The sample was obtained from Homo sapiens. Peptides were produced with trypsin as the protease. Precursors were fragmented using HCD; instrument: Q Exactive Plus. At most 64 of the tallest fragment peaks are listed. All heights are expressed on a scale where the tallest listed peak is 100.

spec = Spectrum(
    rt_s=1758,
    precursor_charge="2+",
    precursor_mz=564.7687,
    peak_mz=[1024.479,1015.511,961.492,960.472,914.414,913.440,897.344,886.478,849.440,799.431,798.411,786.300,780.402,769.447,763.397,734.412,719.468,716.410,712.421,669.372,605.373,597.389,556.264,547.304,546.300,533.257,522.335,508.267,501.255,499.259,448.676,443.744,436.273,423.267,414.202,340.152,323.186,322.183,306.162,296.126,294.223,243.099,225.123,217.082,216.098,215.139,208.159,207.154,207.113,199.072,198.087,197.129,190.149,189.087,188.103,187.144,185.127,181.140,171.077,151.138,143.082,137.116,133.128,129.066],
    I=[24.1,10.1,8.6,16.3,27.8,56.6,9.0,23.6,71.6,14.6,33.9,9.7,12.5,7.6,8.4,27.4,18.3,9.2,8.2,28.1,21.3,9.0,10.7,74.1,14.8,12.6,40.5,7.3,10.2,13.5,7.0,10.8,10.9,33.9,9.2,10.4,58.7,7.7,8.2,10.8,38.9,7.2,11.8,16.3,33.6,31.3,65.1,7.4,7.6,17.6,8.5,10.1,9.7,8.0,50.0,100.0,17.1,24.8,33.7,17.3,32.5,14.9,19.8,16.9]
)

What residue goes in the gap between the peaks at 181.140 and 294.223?
The spacing of 113.083 matches leucine or isoleucine (L/I), whose residue mass is 113.084.

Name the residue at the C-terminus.
R, that is, arginine.

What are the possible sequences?
NTDEM[Oxidation]VELR[Label:13C(6)] (prob. 0.99)

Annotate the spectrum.
| m/z | ion |
|---|---|
| 849.440 | y7-CH4SO |
| 913.440 | y7 |
| 188.103 | a2 |
| 522.335 | y4 |
| 294.223 | y2 |
| 423.267 | y3 |
| 798.411 | y6 |
| 216.098 | b2 |
| 669.372 | y5 |
| 734.412 | y6-CH4SO |
| 181.140 | y1 |
| 605.373 | y5-CH4SO |
| 199.072 | b2-NH3 |
| 780.402 | y6-H2O |
| 198.087 | b2-H2O |

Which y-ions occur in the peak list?
y1, y2, y3, y4, y5, y6 and y7.

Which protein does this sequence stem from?
Heterogeneous nuclear ribonucleoprotein K (HNRNPK, P61978), residues 38 to 46.

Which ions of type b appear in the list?
b2.

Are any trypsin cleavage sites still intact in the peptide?
None were missed.